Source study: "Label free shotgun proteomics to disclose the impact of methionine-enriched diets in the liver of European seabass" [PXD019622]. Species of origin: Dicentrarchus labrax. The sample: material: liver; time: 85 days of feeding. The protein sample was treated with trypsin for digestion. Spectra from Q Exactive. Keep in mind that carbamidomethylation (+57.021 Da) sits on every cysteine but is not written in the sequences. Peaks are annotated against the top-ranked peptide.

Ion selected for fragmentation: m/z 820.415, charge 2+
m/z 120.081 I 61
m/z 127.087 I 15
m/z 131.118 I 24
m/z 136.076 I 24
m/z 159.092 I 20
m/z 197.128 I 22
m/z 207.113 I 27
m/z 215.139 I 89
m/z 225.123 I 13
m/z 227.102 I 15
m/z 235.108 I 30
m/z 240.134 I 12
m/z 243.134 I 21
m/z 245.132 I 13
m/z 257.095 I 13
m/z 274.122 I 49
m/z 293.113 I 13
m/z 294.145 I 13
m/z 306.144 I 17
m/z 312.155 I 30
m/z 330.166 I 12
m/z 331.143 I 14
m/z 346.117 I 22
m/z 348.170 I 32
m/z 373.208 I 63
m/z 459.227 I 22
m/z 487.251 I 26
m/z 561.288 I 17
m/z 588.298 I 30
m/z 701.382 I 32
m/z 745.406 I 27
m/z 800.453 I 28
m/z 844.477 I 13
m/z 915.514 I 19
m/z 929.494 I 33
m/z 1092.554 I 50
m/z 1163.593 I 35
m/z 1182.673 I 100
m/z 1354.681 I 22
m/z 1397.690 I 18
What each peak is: 120.08 imm. F, 136.08 imm. Y, 207.11 int SF-28, 215.14 a2, 225.12 b2-18, 227.10 int PE, 235.11 int SF, 243.13 b2, 293.11 int YE, 306.14 int SFA, 312.16 b3-18, 330.17 b3, 373.21 y3, 459.23 b4-18, 487.25 y4, 588.30 y5, 701.38 y6, 800.45 y7, 929.49 y8, 1092.55 y9, 1163.59 y10, 1397.69 y12
Call: EISFAYEVLTNPEK
How sure: confident
Molecular formula: C75H114N16O25
Matched intensity: 61%
Backbone bonds with an ion: 10 of 13
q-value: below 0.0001
Precursor neutral mass: 1638.815 Da
Order taken from the database: E1-I2, P12-K14